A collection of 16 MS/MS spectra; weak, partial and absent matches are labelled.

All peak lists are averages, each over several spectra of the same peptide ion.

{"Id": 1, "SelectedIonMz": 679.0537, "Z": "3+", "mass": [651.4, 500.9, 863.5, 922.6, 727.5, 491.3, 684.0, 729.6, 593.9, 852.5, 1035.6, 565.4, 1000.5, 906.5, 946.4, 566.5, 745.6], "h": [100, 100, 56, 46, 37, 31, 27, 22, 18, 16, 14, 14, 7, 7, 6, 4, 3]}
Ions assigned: y3+ +AEK[+304.2054] 651.4; y6+ +ASL 922.6; y7+ +L 1035.6; b2+ +[+304.2054]-AD 491.3; b6+ 863.5; b7+ +H 1000.5; b7++ 500.9; b11-H2O++ 684.0
Best candidate: [+304.2054]-ADGMIAHLASLAEK[+304.2054]
Estimated probability: 0.90
PTMs: an iTRAQ 8-plex tag on the N-terminus and an iTRAQ 8-plex tag on K14
Chemical formula: C75[13C]14H151N23[15N]2O26S

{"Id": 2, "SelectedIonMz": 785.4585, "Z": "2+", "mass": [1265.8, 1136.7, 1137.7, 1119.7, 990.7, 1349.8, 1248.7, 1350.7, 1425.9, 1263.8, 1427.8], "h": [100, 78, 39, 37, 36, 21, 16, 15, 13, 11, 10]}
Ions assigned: y8+ 1136.7; b7+ 990.7; b8+ +E 1119.7; y8+ isotope 1137.7
Best candidate: [+304.2054]-EFGPLAAEK[+304.2054]
Estimated probability: 0.90
PTMs: an iTRAQ 8-plex tag on the N-terminus and an iTRAQ 8-plex tag on K9
Chemical formula: C58[13C]14H116N16[15N]2O20

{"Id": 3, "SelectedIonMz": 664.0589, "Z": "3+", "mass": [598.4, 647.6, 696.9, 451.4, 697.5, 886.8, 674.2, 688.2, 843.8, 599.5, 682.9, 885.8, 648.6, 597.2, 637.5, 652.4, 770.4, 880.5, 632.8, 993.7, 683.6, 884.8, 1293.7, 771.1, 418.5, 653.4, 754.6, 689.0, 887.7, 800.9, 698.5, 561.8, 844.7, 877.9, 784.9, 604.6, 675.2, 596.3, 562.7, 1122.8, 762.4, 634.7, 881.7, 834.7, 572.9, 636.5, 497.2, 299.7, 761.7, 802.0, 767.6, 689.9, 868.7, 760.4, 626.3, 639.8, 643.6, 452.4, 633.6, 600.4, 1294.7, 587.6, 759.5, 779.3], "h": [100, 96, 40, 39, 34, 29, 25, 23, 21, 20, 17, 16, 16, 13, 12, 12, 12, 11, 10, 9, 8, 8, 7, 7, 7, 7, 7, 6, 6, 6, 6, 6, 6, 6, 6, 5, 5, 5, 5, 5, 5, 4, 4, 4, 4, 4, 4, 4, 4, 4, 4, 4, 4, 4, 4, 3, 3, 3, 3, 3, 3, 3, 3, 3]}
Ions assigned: y1+ +K[+304.2054] 451.4; y2+ +F 598.4; y3+ +V 697.5; y4+ +G 754.6; y5+ +N 868.7; b1+ +[+304.2054]-I 418.5; b3+ +WY 767.6; b4+ +L 880.5; b5+ +L 993.7; b6+ +E 1122.8; b6++ 561.8; b8+ +NG 1293.7; b8++ 647.6; b9++ +V 696.9; b10++ +F 770.4; b9-H2O++ 688.2; y1+ isotope 452.4; y2+ isotope 599.5; y3+ isotope 698.5; b4+ isotope 881.7; b8+ isotope 1294.7
Best candidate: [+304.2054]-IWYLLENGVFK[+304.2054]
Estimated probability: 0.99
PTMs: an iTRAQ 8-plex tag on the N-terminus and an iTRAQ 8-plex tag on K11
Chemical formula: C83[13C]14H148N20[15N]2O22

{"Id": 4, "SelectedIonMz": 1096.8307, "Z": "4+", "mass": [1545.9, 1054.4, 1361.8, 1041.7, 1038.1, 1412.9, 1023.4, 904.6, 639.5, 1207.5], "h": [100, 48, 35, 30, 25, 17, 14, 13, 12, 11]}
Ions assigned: y3+ +STK[+304.2054] 639.5; y22+++ 1023.4; b6+ 904.6; b14++ 1038.1; b17++ +PIE 1207.5; b11-NH3+ 1412.9
Best candidate: [+304.2054]-ITEQAGVVLTLDPK[+304.2054]PIEGDWNGAGC[+57.0215]HTNYSTK[+304.2054]
Estimated probability: 0.60

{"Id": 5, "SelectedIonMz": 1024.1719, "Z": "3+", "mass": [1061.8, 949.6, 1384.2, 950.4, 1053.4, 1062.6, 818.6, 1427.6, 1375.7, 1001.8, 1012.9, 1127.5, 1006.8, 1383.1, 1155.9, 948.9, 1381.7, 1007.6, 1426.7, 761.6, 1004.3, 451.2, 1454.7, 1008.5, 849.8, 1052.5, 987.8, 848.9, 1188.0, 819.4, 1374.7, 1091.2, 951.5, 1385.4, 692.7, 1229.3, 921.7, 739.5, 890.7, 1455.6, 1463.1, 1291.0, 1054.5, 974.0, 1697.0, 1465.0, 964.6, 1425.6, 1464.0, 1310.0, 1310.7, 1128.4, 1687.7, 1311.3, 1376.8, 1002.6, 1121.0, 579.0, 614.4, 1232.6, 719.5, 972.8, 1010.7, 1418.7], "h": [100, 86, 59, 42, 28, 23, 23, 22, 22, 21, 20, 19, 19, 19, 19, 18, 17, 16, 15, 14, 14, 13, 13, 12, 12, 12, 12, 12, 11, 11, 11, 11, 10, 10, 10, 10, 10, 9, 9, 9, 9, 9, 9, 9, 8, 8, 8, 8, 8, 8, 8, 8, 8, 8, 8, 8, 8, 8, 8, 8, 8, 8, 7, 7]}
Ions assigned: y2+ +YK[+304.2054] 614.4; y3+ +F 761.6; y4+ +E 890.7; y6++ +HE 579.0; y8++ +LN 692.7; y11+ +PTD 1697.0; y13++ +C[+57.0215]A 964.6; y15++ +PP 1061.8; y16++ +M 1127.5; y19++ +NNV 1291.0; b3+ +[+304.2054]-WNN 719.5; b4+ +V 818.6; b5+ +M 949.6; b9+ 1374.7; b16++ 1091.2; b17++ +E 1155.9; b18++ +F 1229.3; b19++ +Y 1310.7; y14-H2O++ 1004.3; b5+ isotope 950.4
Best candidate: [+304.2054]-WNNVMPPC[+57.0215]APTDLNHEEFYK[+304.2054]
Estimated probability: 0.99
PTMs: an iTRAQ 8-plex tag on the N-terminus, carbamidomethylation on C8 and an iTRAQ 8-plex tag on K20
Chemical formula: C124[13C]14H204N34[15N]2O39S2

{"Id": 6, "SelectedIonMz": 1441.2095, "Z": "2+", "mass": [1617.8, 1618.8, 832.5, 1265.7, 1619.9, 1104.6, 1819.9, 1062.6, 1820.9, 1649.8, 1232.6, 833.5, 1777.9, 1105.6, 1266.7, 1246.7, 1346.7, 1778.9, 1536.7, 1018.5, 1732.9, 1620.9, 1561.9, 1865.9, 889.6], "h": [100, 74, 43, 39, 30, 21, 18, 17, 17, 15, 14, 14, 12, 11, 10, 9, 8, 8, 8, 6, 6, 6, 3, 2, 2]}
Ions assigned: y10+ 1104.6; y11+ +Q 1232.6; y15+ 1617.8; y16+ +D 1732.9; y17+ +S 1819.9; b5+ 832.5; b7+ +TE 1062.6; b12+ 1536.7; b13+ +I 1649.8; b14+ +Q 1777.9; b9-H2O+ 1246.7; b5+ isotope 833.5; y10+ isotope 1105.6; y15+ isotope 1618.8; b14+ isotope 1778.9; y17+ isotope 1820.9
Best candidate: [+304.2054]-AVELDTESDGSQIQSGLAEWTGQR
Estimated probability: 0.90
PTMs: an iTRAQ 8-plex tag on the N-terminus
Chemical formula: C114[13C]7H193N34[15N]O46

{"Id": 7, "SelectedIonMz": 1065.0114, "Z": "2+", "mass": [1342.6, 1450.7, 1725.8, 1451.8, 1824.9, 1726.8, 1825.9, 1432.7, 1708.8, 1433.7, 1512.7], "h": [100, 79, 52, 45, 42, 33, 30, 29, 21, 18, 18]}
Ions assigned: y13+ 1450.7; y15+ +C[+57.0215]D 1725.8; b9+ 1342.6; b11+ +VA 1512.7; y13-H2O+ 1432.7; y15-NH3+ 1708.8; y13-H2O+ isotope 1433.7; y13+ isotope 1451.8; y15+ isotope 1726.8
Best candidate: [+304.2054]-VC[+57.0215]DEC[+57.0215]TTGDVATVELR
Estimated probability: 0.90
PTMs: an iTRAQ 8-plex tag on the N-terminus, carbamidomethylation on C2 and carbamidomethylation on C5
Chemical formula: C79[13C]7H145N24[15N]O33S2

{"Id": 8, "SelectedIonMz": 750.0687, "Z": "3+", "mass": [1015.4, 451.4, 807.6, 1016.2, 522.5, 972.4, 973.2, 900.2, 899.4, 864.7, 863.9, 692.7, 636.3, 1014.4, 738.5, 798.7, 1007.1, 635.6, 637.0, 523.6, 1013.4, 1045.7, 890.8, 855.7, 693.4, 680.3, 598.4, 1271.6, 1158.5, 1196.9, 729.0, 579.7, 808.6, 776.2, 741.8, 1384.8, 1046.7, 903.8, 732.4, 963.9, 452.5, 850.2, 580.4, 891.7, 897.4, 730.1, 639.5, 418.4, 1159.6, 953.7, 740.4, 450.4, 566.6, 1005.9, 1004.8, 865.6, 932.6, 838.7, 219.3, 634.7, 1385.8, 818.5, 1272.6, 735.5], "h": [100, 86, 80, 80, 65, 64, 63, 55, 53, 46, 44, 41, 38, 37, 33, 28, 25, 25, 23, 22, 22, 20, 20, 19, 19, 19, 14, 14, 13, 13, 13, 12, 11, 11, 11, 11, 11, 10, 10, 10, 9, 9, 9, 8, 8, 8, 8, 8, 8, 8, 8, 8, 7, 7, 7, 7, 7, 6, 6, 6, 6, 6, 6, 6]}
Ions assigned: y1+ +K[+304.2054] 451.4; y3+ +ND 680.3; y5+ +SA 838.7; y6+ +D 953.7; b1+ +[+304.2054]-I 418.4; b5+ 818.5; b6+ +N 932.6; b7+ +I 1045.7; b14++ 899.4; b9-H2O++ 639.5; b11-H2O++ 740.4; b12-H2O++ 776.2; y1+ isotope 452.5; b7+ isotope 1046.7
Best candidate: [+304.2054]-ISELANISYDSANDK[+304.2054]
Estimated probability: 0.99
PTMs: an iTRAQ 8-plex tag on the N-terminus and an iTRAQ 8-plex tag on K15
Chemical formula: C83[13C]14H158N24[15N]2O34

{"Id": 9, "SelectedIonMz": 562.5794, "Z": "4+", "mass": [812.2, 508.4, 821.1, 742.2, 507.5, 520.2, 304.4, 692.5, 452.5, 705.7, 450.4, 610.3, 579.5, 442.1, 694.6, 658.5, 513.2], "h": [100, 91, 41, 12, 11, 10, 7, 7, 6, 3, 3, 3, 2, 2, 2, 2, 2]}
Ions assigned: y2+ +GK[+304.2054] 508.4; y3++ +V 304.4; y4+ +S 694.6; b8++ 579.5; b10++ +PE 692.5; b11++ +V 742.2; b13++ +AS 821.1; b13-H2O++ 812.2
Best candidate: [+304.2054]-VPGVVYTHPEVASVGK[+304.2054]
Estimated probability: 0.90
PTMs: an iTRAQ 8-plex tag on the N-terminus and an iTRAQ 8-plex tag on K16
Chemical formula: C89[13C]14H167N25[15N]2O28

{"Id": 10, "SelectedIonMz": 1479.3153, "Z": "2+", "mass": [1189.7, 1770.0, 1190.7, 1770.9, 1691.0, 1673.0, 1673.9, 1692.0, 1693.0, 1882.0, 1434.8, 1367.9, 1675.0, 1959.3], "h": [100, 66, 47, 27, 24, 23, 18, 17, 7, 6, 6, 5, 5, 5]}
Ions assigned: b8+ 1189.7; b13+ 1691.0; b13-H2O+ 1673.0; b14-H2O+ 1770.0; b8+ isotope 1190.7; b13+ isotope 1692.0
Best candidate: [+304.2054]-QPAYLALQPFGTVPAVVDGDYK[+304.2054]
Estimated probability: 0.60

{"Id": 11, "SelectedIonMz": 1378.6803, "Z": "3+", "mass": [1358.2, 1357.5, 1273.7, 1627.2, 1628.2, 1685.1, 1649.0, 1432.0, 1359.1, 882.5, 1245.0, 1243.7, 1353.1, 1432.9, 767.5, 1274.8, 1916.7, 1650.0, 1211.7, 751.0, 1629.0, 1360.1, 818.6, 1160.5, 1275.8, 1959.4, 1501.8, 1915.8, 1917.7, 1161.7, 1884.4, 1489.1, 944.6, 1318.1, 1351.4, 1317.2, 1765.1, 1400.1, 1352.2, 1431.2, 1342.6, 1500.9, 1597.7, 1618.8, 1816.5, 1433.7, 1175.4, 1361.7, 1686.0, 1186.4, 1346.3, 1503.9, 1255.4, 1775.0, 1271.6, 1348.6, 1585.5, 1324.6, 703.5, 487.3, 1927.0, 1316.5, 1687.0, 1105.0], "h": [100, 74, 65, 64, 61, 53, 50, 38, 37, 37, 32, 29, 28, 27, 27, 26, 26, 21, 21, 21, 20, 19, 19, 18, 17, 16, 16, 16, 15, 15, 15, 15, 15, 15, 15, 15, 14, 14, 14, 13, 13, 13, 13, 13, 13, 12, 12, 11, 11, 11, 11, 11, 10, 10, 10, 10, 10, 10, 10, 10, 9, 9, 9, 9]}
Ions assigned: y5+ 487.3; y9+ 944.6; y12+ +LSE 1273.7; y14+ +ID 1501.8; y15+ +F 1649.0; y17+ +YD 1927.0; y23++ 1318.1; y25++ +WK[+304.2054] 1627.2; b4+ 767.5; b7+ +DWK[+304.2054] 1500.9; b7++ 751.0; b14++ 1186.4; b15++ +D 1243.7; b16++ +F 1317.2; b18++ +ID 1431.2; b24-H2O++ 1765.1; b5+ or y16++ 882.5; y12+ isotope 1274.8; y15+ isotope 1650.0
Best candidate: [+304.2054]-M[+15.9949]SLDDWK[+304.2054]PAQTFYYDFIDLSENEITGSPAR
Estimated probability: 0.90
PTMs: an iTRAQ 8-plex tag on the N-terminus, oxidation on M1 and an iTRAQ 8-plex tag on K7
Chemical formula: C172[13C]14H277N43[15N]2O59S

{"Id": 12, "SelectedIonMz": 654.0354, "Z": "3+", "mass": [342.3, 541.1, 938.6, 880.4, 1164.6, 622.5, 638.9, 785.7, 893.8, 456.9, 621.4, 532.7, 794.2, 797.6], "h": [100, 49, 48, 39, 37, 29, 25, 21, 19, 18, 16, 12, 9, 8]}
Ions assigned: y5+ 621.4; y8+ +DSG 880.4; y11+ +NLG 1164.6; b4++ 342.3; b8++ 541.1; b13++ 794.2; b15++ +VV 893.8; b8-NH3++ 532.7; b13-H2O++ 785.7
Best candidate: [+304.2054]-GLHAINLGDSGFTVVR
Estimated probability: 0.90
PTMs: an iTRAQ 8-plex tag on the N-terminus
Chemical formula: C80[13C]7H142N25[15N]O25

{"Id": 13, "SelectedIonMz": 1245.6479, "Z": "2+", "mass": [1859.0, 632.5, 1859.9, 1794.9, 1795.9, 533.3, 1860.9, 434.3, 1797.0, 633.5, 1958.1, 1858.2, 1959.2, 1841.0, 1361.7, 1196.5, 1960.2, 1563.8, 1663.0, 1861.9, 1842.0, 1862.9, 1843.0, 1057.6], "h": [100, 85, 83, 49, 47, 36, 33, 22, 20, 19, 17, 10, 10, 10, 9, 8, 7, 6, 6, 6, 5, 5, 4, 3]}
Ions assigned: y13+ 1361.7; y18+ 1859.0; b1+ +[+304.2054]-E 434.3; b2+ +V 533.3; b3+ +V 632.5; b12+ 1563.8; b13+ +V 1663.0; y18-H2O+ 1841.0; y19+ or b16-H2O+ 1958.1; b3+ isotope 633.5; y18+ isotope 1859.9
Best candidate: [+304.2054]-EVVPGMIVTGM[+15.9949]EVAEIDGAPR
Estimated probability: 0.55
Could also be: [+304.2054]-EVVPGM[+15.9949]IVTGMEVAEIDGAPR [0.35]
These differ only in where the modification sits.

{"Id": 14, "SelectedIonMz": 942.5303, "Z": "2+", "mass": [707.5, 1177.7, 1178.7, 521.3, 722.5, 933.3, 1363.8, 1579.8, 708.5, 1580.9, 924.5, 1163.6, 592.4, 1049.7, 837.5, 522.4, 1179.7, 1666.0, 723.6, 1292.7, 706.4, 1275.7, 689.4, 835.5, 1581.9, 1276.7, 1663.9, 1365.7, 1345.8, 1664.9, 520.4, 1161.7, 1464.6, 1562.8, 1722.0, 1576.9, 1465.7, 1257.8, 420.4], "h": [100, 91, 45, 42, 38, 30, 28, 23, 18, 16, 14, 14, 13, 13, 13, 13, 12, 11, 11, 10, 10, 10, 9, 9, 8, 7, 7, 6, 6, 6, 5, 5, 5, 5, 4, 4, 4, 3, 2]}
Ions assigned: y2+ +AK[+304.2054] 522.4; y4+ +IS 722.5; y5+ +D 837.5; y7+ +LV 1049.7; y9+ +GA 1177.7; y10+ +N[+0.9840] 1292.7; y11+ +A 1363.8; b2+ +[+304.2054]-TD 521.3; b3+ +A 592.4; b4+ +N[+0.9840] 707.5; b6+ +GA 835.5; b10+ 1275.7; b4-H2O+ 689.4; b10-H2O+ 1257.8; precursor-H2O++ 933.3; b4+ isotope 708.5; y4+ isotope 723.6; y9+ isotope 1178.7; b10+ isotope 1276.7
Best candidate: [+304.2054]-TDAN[+0.9840]GALVDISAK[+304.2054]
Estimated probability: 0.99
PTMs: an iTRAQ 8-plex tag on the N-terminus, deamidation on N4 and an iTRAQ 8-plex tag on K13
Chemical formula: C67[13C]14H138N20[15N]2O28

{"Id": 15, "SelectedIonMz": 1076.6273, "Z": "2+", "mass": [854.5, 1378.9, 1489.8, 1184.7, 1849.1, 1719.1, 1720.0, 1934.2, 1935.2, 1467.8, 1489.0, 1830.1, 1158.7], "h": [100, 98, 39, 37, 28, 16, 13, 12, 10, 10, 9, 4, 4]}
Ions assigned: y10+ 1378.9; y13+ +VIQ 1719.1; b8+ 1184.7; b11+ +DPA 1467.8; y11-H2O+ 1489.0; y11-NH3+ 1489.8; b5-NH3+ 854.5; y13+ isotope 1720.0
Best candidate: [+304.2054]-EVIQPTIVDPASFK[+304.2054]
Estimated probability: 0.90
PTMs: an iTRAQ 8-plex tag on the N-terminus and an iTRAQ 8-plex tag on K14
Chemical formula: C85[13C]14H162N22[15N]2O28

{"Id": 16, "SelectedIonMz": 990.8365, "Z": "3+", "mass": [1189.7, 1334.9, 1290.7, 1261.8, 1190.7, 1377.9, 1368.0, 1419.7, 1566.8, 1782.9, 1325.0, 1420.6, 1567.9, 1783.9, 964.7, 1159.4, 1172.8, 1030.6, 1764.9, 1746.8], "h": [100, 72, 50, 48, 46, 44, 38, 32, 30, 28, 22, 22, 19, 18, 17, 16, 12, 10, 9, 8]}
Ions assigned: y6+ 964.7; y8+ +PQ 1189.7; b6+ 1030.6; b9+ +FIE 1419.7; b10+ +F 1566.8; b12-NH3+ 1764.9; b17-H2O++ 1159.4; y9+ or b8+ 1290.7; y8+ isotope 1190.7; b9+ isotope 1420.6; b10+ isotope 1567.9
Best candidate: [+304.2054]-MTLGYC[+57.0215]FIEFNTPQEAQNAK[+304.2054]
Estimated probability: 0.90
PTMs: an iTRAQ 8-plex tag on the N-terminus, carbamidomethylation on C6 and an iTRAQ 8-plex tag on K20
Chemical formula: C118[13C]14H204N32[15N]2O39S2

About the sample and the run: Sample species: Arabidopsis thaliana. How were the ions fragmented? By CID. Fragments were measured at unit resolution, so match them within 0.5 m/z.